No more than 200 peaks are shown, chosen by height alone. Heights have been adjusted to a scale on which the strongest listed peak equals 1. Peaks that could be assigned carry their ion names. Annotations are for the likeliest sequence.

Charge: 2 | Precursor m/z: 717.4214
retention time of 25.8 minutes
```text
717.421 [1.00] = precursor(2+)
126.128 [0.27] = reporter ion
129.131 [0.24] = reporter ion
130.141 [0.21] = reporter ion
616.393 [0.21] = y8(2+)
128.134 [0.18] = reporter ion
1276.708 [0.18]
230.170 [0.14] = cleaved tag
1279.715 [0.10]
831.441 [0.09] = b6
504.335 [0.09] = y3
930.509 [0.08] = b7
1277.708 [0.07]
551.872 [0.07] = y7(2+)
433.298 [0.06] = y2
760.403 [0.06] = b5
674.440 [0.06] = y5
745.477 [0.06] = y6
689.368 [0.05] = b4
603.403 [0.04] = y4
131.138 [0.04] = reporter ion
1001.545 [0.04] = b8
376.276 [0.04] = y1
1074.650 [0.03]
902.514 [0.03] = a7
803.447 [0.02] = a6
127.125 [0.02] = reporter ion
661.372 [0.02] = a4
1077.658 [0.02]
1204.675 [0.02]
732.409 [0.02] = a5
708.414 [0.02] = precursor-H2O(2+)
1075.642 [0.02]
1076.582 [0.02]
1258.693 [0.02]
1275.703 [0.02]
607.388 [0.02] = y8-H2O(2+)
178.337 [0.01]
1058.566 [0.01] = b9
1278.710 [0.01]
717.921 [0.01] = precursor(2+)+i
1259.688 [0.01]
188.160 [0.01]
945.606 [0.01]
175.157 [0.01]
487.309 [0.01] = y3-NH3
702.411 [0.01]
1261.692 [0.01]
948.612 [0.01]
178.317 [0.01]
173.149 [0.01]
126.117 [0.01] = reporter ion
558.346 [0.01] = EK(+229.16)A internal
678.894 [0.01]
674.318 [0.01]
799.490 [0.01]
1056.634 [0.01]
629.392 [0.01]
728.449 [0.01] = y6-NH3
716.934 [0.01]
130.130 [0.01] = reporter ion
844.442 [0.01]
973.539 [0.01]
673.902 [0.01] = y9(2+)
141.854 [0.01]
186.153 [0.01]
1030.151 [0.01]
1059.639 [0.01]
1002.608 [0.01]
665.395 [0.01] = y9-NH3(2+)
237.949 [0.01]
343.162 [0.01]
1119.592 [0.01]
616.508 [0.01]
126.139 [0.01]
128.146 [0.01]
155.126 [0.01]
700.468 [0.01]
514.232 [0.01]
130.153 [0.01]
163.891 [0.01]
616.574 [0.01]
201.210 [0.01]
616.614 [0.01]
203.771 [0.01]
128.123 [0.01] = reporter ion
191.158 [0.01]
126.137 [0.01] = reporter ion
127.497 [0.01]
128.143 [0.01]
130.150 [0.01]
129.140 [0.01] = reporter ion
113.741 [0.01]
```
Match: SDEK(+229.16)AAVAGK(+229.16) 99%
Mods: a TMT 6/10/11-plex tag on K4 and a TMT 6/10/11-plex tag on K10 | Formula: C56[13C]8H110N14[15N]2O20 | Calculated monoisotopic mass: 1432.8291 Da | Mass error: -0.6 ppm | Explained intensity: 81% | Species: Homo sapiens | Precursor neutral mass: 1432.828 Da | Residues the ladder does not order: none

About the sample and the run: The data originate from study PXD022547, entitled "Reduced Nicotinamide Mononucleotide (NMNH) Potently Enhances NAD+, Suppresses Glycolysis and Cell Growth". Derived from Homo sapiens. Conditions of this sample: material: cultured cells. The proteins were cleaved with trypsin. Precursors were fragmented using HCD; instrument: Orbitrap Fusion Lumos.